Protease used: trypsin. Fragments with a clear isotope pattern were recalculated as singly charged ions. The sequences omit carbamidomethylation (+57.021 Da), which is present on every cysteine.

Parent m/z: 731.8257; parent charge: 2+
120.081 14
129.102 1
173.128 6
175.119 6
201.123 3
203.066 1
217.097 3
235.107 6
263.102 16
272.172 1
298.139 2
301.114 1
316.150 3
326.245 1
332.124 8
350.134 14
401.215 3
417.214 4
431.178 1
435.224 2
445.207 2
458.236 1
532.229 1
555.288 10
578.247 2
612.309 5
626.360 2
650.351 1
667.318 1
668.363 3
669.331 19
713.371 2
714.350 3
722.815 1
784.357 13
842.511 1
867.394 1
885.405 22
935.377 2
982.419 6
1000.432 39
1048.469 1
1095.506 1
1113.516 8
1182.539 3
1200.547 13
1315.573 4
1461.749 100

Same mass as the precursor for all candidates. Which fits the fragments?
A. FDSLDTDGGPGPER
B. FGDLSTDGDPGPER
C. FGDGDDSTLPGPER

A, that is, FDSLDTDGGPGPER. How many b and y ions match? 15 for A, 5 for B and 6 for C.

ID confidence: 0.99
Peak labels: 120.081 immonium F; 173.128 SL-CO internal; 175.119 y1; 201.123 SL internal; 203.066 DS internal; 235.107 a2; 263.102 b2; 298.139 DSL-H2O internal; 316.150 DSL internal; 332.124 b3-H2O; 350.134 b3; 401.215 y3; 431.178 DSLD internal; 445.207 b4-H2O; 458.236 y4; 555.288 y5; 578.247 b5; 612.309 y6; 669.331 y7; 722.815 precursor-H2O++; 784.357 y8; 867.394 y9-H2O; 885.405 y9; 982.419 y10-H2O; 1000.432 y10; 1095.506 y11-H2O; 1113.516 y11; 1182.539 y12-H2O; 1200.547 y12; 1315.573 y13